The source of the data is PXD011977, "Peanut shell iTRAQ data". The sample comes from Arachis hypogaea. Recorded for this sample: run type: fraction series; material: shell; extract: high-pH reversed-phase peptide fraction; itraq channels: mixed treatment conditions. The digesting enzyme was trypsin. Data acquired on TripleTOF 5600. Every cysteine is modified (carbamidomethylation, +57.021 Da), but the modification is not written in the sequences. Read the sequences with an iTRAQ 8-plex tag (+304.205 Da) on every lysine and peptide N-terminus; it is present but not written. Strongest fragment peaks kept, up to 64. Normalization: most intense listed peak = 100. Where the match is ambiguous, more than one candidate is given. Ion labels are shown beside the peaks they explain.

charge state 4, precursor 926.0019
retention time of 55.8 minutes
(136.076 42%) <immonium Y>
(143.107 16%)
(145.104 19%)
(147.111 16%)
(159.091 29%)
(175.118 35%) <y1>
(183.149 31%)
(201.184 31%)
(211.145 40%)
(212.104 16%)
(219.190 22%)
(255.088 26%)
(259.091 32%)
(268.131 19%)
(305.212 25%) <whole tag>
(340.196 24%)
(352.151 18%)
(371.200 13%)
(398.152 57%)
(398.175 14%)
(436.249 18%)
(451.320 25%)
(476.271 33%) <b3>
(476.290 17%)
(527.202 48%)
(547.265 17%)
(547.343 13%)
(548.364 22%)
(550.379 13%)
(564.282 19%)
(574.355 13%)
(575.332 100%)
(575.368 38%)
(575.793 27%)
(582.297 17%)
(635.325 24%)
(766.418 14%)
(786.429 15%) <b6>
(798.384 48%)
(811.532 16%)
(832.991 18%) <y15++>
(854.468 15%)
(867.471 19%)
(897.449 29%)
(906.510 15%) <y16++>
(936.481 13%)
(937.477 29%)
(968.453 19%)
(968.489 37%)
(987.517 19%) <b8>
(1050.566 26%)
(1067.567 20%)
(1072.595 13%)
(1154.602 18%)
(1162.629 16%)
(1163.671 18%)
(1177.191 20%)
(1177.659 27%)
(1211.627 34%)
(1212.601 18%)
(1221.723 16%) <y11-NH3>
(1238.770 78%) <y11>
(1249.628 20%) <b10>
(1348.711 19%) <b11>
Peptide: GGGVPNSNYVVPLETTFPLTN[Deamidated]SLARPLAEILR
Estimated confidence: fair